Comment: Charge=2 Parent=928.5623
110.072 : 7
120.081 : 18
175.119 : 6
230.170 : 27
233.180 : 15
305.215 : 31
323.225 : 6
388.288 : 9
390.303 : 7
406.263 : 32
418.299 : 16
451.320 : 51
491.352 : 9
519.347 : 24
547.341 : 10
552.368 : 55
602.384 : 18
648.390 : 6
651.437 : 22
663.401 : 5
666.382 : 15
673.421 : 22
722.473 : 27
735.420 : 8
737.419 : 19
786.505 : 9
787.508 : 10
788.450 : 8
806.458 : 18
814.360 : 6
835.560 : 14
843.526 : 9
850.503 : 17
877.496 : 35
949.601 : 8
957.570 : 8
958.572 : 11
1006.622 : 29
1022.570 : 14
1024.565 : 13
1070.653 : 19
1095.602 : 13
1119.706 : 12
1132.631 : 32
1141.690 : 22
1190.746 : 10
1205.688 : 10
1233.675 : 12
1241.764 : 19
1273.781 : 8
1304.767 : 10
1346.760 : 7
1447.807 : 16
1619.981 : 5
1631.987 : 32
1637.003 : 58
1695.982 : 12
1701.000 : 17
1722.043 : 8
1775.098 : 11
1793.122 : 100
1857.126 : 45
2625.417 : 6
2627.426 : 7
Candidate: [+304.2071]-TLM[+15.9949]ALGNLAVTK[+304.2071]
Match confidence: confident, 99%
Elemental formula: C70[13C]14H148N16[15N]4O23S
Calculated monoisotopic mass: 1855.1098 Da
Mass error: +0.1 ppm
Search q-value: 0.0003
Observed mass: 1855.110 Da
Marked peaks:
m/z 305.215: whole tag
m/z 406.263: b1
m/z 451.320: y1
m/z 491.352: a2
m/z 519.347: b2
m/z 552.368: y2
m/z 602.384: b3-CH4SO
m/z 651.437: y3
m/z 666.382: b3
m/z 673.421: b4-CH4SO
m/z 722.473: y4
m/z 737.419: b4
m/z 786.505: b5-CH4SO
m/z 835.560: y5
m/z 843.526: b6-CH4SO
m/z 850.503: b5
m/z 949.601: y6
m/z 957.570: b7-CH4SO
m/z 1006.622: y7
m/z 1070.653: b8-CH4SO
m/z 1119.706: y8
m/z 1141.690: b9-CH4SO
m/z 1190.746: y9
m/z 1205.688: b9
m/z 1273.781: y10-CH4SO
m/z 1304.767: b10

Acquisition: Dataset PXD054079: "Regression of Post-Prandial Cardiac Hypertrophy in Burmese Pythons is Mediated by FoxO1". The sample material stems from Python bivittatus. The sample: material: heart ventricle tissue; mixed: pooled feeding timepoints (TMT multiplex). The peptides result from digestion with trypsin. Mass spectrometer used: Q Exactive HF-X. Note that fragments of known charge are reported as if singly charged.